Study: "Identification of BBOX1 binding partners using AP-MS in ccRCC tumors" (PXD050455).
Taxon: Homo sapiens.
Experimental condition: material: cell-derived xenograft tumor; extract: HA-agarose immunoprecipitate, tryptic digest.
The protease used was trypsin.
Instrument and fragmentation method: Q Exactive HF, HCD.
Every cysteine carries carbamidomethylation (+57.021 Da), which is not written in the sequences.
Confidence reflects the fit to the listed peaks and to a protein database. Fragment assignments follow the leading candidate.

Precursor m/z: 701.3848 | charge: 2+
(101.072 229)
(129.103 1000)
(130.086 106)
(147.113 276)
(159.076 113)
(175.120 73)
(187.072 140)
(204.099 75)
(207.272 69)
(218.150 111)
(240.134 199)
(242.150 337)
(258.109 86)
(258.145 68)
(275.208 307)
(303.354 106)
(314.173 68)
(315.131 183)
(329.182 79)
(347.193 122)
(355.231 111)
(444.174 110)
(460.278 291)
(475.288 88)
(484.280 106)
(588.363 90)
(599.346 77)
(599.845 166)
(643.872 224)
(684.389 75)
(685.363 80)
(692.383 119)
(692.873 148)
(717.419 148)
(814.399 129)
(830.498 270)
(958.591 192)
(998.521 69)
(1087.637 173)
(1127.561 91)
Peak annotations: 147.11 (y1) | 275.21 (y2) | 475.29 (y4) | 717.42 (y6) | 830.50 (y7) | 958.59 (y8) | 1087.64 (y9) | 643.87 (y11²⁺) | 187.07 (b2) | 315.13 (b3) | 444.17 (b4) | 814.40 (b7) | 998.52 (b9) | 1127.56 (b10) | 129.10 (y1-H2O) | 130.09 (y1-NH3) | 599.35 (y10-H2O²⁺) | 599.85 (y10-NH3²⁺) | 159.08 (a2) | 692.38 (precursor-H2O²⁺) | 692.87 (precursor-NH3²⁺) | 240.13 (internal EK-H2O) | 258.11 (internal QE) | 258.15 (internal EK) | 314.17 (internal ELA) | 329.18 (internal AEK) | 101.07 (Q immonium)
Peptide matches: {"DAQEKLELAEKK": "very strong, 99%"}
Modifications: none | Molecular formula: C60H104N16O22 | Error: +2.8 ppm | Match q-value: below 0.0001 | Measured neutral mass: 1400.755 Da